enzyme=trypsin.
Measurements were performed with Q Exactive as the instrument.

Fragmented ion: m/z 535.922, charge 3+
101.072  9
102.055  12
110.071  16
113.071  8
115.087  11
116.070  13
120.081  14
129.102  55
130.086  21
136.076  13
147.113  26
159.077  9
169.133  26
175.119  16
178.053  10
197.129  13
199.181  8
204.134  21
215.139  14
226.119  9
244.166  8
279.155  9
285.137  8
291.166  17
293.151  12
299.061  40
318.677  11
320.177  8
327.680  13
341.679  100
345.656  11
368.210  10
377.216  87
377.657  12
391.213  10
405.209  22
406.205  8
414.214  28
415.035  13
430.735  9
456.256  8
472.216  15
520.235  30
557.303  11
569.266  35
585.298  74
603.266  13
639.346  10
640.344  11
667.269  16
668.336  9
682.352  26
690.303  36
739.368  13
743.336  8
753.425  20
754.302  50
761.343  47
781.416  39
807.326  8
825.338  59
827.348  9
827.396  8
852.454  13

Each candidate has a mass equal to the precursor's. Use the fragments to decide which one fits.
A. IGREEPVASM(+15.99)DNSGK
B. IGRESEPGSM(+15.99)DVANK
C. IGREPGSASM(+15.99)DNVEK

The answer is A.

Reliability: near certain
Explained peaks:
m/z 147.113: y1
m/z 204.134: y2
m/z 291.166: y3
m/z 405.209: y4
m/z 520.235: y5
m/z 667.269: y6
m/z 754.302: y7
m/z 377.657: y7++
m/z 825.338: y8
m/z 456.256: b4
m/z 585.298: b5
m/z 293.151: b5++
m/z 682.352: b6
m/z 341.679: b6++
m/z 781.416: b7
m/z 391.213: b7++
m/z 852.454: b8
m/z 129.102: y1-H2O
m/z 130.086: y1-NH3
m/z 690.303: y7-CH4SO
m/z 345.656: y7-CH4SO++
m/z 761.343: y8-CH4SO
m/z 807.326: y8-H2O
m/z 557.303: a5
m/z 753.425: a7
m/z 159.077: int. AS
m/z 169.133: int. PV-CO
m/z 197.129: int. PV
m/z 472.216: int. GREE
m/z 102.055: immonium E